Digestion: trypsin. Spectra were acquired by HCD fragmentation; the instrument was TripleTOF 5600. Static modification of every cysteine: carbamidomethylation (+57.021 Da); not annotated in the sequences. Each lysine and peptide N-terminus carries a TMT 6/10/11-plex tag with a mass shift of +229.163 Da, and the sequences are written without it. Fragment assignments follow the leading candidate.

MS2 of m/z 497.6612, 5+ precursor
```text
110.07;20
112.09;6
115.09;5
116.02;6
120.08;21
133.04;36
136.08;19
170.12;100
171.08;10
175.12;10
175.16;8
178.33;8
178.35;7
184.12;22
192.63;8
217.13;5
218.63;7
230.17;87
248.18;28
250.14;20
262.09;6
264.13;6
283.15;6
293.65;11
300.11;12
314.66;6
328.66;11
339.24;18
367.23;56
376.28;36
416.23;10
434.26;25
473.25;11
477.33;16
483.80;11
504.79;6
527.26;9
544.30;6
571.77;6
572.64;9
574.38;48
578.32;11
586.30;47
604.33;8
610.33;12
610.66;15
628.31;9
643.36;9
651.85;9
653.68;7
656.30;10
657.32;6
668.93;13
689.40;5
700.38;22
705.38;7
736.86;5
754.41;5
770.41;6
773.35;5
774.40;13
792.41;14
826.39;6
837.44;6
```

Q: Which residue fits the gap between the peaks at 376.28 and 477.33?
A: The interval measures 101.05 and matches threonine (T), residue mass 101.05.

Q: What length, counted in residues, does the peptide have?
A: Residues: 15.

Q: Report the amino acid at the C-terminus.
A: Lysine, i.e. K.

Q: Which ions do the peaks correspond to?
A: 376.28 [y(1)] | 477.33 [y(2)] | 574.38 [y(3)] | 689.40 [y(4)] | 504.79 [y(6)^2+] | 578.32 [y(7)^2+] | 700.38 [y(9)^2+] | 572.64 [y(11)^3+] | 610.33 [y(12)^3+] | 367.23 [b(1)] | 184.12 [b(1)^2+] | 527.26 [b(2)] | 264.13 [b(2)^2+] | 656.30 [b(3)] | 328.66 [b(3)^2+] | 339.24 [a(1)] | 628.31 [a(3)] | 826.39 [PFFYRD internal] | 110.07 [immonium H] | 112.09 [immonium R-NH3] | 120.08 [immonium F] | 133.04 [immonium C(cam)] | 136.08 [immonium Y] | 230.17 [intact tag] | 610.66 [y(12)^3+ isotope]

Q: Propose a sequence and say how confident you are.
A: HCELCRPFFYRDPTK, near certain, 99%

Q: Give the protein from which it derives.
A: Laminin subunit beta-2 (LAMB2, P55268), residues 385 to 399.

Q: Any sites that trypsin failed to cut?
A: 1 missed: after R11.